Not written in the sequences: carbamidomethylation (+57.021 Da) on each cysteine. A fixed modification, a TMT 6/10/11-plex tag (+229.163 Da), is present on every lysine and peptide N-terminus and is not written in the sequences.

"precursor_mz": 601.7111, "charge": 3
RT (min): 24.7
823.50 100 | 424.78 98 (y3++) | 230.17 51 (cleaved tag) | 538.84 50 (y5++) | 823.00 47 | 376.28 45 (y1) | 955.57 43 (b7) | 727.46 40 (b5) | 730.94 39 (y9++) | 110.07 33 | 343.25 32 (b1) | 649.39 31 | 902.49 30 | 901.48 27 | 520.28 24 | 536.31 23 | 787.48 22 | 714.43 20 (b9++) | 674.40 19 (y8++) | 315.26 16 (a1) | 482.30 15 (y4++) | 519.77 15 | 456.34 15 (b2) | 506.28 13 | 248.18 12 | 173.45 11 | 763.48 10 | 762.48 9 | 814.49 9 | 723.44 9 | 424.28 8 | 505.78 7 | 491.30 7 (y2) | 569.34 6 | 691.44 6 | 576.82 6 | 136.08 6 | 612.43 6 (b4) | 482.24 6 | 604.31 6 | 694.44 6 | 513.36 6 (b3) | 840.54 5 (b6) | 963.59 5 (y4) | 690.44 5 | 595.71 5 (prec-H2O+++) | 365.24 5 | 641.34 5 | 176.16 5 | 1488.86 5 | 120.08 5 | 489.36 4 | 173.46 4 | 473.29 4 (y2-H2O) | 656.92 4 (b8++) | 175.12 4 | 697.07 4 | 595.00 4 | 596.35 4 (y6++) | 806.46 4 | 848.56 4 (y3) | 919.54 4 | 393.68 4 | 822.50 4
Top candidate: IIGVDIN[Deamidated]KDK
Certainty: 99%
PTMs: deamidation on N7
Formula: C73[13C]12H146N15[15N]3O23
Calculated mass: 1802.1122 Da
Precursor mass error: -0.4 ppm
Protein match: Alcohol dehydrogenase class-3 (ADH5, P11766)
Residues: 219-228
Protein's organism: Homo sapiens
Neutral mass: 1802.111 Da

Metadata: The specimen is from Homo sapiens. Digestion of the proteins employed trypsin. How were the spectra acquired? On Orbitrap Fusion, using HCD.